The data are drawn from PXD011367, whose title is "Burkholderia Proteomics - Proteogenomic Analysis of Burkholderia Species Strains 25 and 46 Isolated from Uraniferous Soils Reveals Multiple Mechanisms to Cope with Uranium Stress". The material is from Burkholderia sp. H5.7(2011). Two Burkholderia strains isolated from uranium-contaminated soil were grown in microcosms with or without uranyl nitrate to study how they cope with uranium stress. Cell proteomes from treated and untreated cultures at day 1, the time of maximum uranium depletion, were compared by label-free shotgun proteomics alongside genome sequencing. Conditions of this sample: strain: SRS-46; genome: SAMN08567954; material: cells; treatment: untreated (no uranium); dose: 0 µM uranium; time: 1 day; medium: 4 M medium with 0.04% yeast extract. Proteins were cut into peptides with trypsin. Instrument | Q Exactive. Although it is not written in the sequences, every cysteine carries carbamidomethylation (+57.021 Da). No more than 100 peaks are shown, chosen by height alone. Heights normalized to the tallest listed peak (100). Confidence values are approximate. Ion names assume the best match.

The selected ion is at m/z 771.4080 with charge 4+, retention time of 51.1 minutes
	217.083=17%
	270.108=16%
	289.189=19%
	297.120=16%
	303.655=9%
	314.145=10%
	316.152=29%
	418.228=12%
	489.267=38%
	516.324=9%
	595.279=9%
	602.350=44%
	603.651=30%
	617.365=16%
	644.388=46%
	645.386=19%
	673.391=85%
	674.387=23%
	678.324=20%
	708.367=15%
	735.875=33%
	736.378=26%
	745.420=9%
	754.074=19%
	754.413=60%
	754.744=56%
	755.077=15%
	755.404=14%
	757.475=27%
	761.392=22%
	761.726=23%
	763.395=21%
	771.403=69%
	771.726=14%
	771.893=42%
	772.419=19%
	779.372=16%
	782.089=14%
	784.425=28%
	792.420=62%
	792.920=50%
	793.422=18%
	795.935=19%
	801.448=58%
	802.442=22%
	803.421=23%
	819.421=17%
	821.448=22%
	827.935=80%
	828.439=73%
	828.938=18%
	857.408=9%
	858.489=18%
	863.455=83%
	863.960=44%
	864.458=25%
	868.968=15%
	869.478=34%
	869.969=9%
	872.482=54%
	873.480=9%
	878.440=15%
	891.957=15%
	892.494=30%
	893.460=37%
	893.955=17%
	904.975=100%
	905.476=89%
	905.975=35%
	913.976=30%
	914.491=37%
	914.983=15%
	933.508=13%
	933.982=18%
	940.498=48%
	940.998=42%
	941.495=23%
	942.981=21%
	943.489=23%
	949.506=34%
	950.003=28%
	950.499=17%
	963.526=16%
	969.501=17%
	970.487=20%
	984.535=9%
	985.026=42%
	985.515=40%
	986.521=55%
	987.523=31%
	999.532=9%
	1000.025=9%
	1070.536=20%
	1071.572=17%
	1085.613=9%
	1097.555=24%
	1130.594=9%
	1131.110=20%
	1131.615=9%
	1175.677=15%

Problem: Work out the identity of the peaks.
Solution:
289.189	y3 +AAK
418.228	y4 +E
489.267	y5 +A
602.350	y6 +L
673.391	y7 +A
801.448	y8 +Q
872.482	y9 +A
986.521	y10 +N
595.279	b6
708.367	b7 +L
821.448	b8 +L
892.494	b9 +A
963.526	b10 +A
735.875	b14(2+)
792.420	b15(2+) +L
827.935	b16(2+) +A
863.455	b17(2+) +A
913.976	b18(2+) +T
949.506	b19(2+) +A
985.026	b20(2+) +A
761.392	b23(3+) +QNA
784.425	y8-NH3
969.501	y10-NH3
1097.555	y11-NH3
819.421	b16-NH3(2+)
904.975	b18-H2O(2+)
940.498	b19-H2O(2+)
771.403	p(4+)
314.145	internal AQN
736.378	b14(2+) iso1
761.726	b23(3+) iso1
792.920	b15(2+) iso1
793.422	b15(2+) iso2
828.439	b16(2+) iso1
828.938	b16(2+) iso2
863.960	b17(2+) iso1
864.458	b17(2+) iso2
873.480	y9 iso1
905.476	b18-H2O(2+) iso1
905.975	b18-H2O(2+) iso2
940.998	b19-H2O(2+) iso1
941.495	b19-H2O(2+) iso2
950.003	b19(2+) iso1
950.499	b19(2+) iso2
987.523	y10 iso1

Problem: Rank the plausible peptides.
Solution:
1) ASLAHDLLAAQQHNLAATAAQNAQALAEAAK (0.99)

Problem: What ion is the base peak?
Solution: Identity of m/z 904.975: b18-H2O(2+) - the first 18 residues (ASLAHDLLAAQQHNLAAT), charge 2+ after loss of water.

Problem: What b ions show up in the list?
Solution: b6, b7, b8, b9, b10, b14, b15, b16, b17, b18, b19, b20 and b23.

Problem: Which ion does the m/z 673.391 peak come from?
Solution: mz=673.391; ion=y7; description=the last 7 residues (ALAEAAK), charge 1+